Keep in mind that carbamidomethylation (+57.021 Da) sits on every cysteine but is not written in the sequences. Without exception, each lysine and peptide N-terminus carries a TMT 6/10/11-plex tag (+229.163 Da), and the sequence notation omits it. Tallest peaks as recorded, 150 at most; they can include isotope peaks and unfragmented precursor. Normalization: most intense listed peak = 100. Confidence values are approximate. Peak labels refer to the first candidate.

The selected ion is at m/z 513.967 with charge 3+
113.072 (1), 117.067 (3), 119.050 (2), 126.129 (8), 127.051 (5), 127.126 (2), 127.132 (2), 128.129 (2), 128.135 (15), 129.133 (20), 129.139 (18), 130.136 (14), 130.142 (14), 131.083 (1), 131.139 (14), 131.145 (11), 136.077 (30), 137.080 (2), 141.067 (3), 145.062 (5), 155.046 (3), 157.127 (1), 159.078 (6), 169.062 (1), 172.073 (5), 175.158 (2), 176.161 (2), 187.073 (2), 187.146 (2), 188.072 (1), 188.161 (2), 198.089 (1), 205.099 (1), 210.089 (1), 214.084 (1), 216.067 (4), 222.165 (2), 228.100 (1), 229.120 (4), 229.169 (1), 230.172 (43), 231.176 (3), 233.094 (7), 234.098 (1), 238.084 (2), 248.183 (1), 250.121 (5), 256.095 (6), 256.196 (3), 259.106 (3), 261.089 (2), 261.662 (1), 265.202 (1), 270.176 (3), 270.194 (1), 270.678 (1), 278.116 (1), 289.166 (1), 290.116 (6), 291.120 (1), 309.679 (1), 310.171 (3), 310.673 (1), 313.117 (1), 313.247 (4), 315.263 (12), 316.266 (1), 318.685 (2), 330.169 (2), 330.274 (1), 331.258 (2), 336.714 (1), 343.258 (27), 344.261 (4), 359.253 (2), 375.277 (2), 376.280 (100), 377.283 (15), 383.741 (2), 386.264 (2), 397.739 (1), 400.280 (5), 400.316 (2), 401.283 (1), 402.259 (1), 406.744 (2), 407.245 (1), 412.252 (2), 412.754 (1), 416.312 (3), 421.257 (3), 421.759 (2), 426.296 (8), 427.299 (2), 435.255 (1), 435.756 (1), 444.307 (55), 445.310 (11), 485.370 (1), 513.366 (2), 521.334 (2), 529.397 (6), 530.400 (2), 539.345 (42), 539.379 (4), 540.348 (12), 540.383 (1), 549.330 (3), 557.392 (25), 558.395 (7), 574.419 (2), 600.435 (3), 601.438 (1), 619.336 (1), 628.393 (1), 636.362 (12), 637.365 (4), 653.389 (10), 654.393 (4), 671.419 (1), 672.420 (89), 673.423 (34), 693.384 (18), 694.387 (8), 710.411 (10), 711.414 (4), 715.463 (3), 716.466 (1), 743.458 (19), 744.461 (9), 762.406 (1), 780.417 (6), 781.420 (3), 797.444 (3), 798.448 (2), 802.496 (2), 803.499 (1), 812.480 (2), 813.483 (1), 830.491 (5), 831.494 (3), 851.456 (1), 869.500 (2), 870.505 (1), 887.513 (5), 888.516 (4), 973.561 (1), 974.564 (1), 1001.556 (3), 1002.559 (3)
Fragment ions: 376.280 = y1, 539.345 = y2, 270.176 = y2^2+, 653.389 = y3, 710.411 = y4, 797.444 = y5, 343.258 = b1, 444.307 = b2, 557.392 = b3, 672.420 = b4, 743.458 = b5, 830.491 = b6, 887.513 = b7, 1001.556 = b8, 359.253 = y1-NH3, 521.334 = y2-H2O, 261.662 = y2-NH3^2+, 636.362 = y3-NH3, 318.685 = y3-NH3^2+, 693.384 = y4-NH3, 780.417 = y5-NH3, 851.456 = y6-NH3, 426.296 = b2-H2O, 539.379 = b3-H2O, 812.480 = b6-H2O, 869.500 = b7-H2O, 315.263 = a1, 416.312 = a2, 529.397 = a3, 715.463 = a5, 802.496 = a6, 973.561 = a8, 117.067 = int. SG-CO, 127.051 = int. SG-H2O, 131.083 = int. AS-CO, 141.067 = int. AS-H2O, 145.062 = int. SG, 159.078 = int. AS, 172.073 = int. GN, 187.073 = int. DA, 229.120 = int. ID, 250.121 = int. NY-CO, 259.106 = int. SGN, 278.116 = int. NY, 330.169 = int. TID, 136.077 = imm Y, 230.172 = cleaved tag, 126.129 = reporter, 127.126 = reporter, 127.132 = reporter, 128.129 = reporter, 128.135 = reporter, 129.133 = reporter, 129.139 = reporter, 130.136 = reporter, 130.142 = reporter, 131.139 = reporter, 131.145 = reporter, 137.080 = imm Y isotope, 231.176 = cleaved tag isotope, 270.678 = y2^2+ isotope, 316.266 = a1 isotope, 344.261 = b1 isotope, 377.283 = y1 isotope, 427.299 = b2-H2O isotope, 445.310 = b2 isotope, 530.400 = a3 isotope, 540.348 = y2 isotope, 540.383 = b3-H2O isotope, 558.395 = b3 isotope, 637.365 = y3-NH3 isotope, 654.393 = y3 isotope, 673.423 = b4 isotope, 694.387 = y4-NH3 isotope, 711.414 = y4 isotope, 716.466 = a5 isotope, 744.461 = b5 isotope, 781.420 = y5-NH3 isotope, 798.448 = y5 isotope, 803.499 = a6 isotope, 813.483 = b6-H2O isotope, 831.494 = b6 isotope, 870.505 = b7-H2O isotope, 888.516 = b7 isotope, 974.564 = a8 isotope, 1002.559 = b8 isotope
Assignment: ITIDASGNYK
Probability correct: 99%
Mods: only the fixed ones; Explained intensity: 88%; Species: Desulfitobacterium hafniense; Residues whose order the peaks leave open: none

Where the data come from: Material from Desulfitobacterium hafniense DCB-2 was analysed. Recorded for this sample: strain: DCB-2; material: cells; extract: OFF-Gel peptide fraction; fraction: 06. Protease for the digest: trypsin. The instrument in this experiment was Orbitrap Fusion Lumos; ions were fragmented by HCD.